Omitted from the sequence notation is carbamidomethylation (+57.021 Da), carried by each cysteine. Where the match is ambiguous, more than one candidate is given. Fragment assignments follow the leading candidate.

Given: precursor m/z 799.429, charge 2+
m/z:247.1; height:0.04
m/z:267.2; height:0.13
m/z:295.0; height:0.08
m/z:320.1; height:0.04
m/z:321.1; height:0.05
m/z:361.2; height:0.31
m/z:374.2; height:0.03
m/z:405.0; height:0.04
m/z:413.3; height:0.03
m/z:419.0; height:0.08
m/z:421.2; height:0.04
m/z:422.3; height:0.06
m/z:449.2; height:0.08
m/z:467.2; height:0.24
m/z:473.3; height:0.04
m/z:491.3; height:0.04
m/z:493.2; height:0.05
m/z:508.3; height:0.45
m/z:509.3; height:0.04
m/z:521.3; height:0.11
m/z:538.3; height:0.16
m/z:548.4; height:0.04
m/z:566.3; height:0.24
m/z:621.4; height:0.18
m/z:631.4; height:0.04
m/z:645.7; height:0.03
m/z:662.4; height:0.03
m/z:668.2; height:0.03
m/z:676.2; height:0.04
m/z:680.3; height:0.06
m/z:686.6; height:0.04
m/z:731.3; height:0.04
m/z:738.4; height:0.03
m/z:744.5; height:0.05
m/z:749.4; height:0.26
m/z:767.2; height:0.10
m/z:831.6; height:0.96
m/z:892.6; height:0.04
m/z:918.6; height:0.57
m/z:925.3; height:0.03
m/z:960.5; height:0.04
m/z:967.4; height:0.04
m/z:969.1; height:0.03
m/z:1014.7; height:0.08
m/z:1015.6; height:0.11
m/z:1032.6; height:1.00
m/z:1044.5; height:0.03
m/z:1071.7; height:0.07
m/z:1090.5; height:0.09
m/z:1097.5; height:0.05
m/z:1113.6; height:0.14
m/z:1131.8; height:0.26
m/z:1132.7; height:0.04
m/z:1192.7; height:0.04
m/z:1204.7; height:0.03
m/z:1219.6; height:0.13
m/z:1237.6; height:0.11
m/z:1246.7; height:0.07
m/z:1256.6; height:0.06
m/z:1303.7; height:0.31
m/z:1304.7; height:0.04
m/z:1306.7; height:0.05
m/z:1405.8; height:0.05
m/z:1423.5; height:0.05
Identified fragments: [(361.2, "y3 +SVR"), (508.3, "y4 +F"), (621.4, "y5 +L"), (831.6, "y7 +PL"), (918.6, "y8 +S"), (1032.6, "y9 +N"), (1131.8, "y10 +V"), (1246.7, "y11 +D"), (1303.7, "y12 +G"), (295.0, "b2 +FF"), (467.2, "b4 +GD"), (566.3, "b5 +V"), (680.3, "b6 +N"), (767.2, "b7 +S"), (1090.5, "b10 +PLL"), (1237.6, "b11 +F"), (491.3, "y4-NH3"), (1015.6, "y9-NH3"), (1113.6, "y10-H2O"), (449.2, "b4-H2O"), (548.4, "b5-H2O"), (662.4, "b6-H2O"), (749.4, "b7-H2O"), (960.5, "b9-NH3"), (1219.6, "b11-H2O"), (1306.7, "b12-H2O"), (1405.8, "b13-H2O"), (267.2, "a2"), (538.3, "a5"), (509.3, "y4 isotope"), (1132.7, "y10 isotope"), (1304.7, "y12 isotope")]
Candidates:
  FFGDVNSPLLFSVR [near certain]
Intensity explained: 81%
Precursor neutral mass: 1596.843 Da

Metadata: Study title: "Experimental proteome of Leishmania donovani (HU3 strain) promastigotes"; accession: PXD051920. The sample was sourced from Leishmania donovani. Recorded for this sample: strain: HU3; material: promastigote cells; time: mid-logarithmic growth phase; medium: RPMI with 10% fetal bovine serum and hemin. Protease for the digest: trypsin. Which instrument? LTQ Orbitrap Velos. Fragment masses are of low resolution, good to about 0.5 m/z.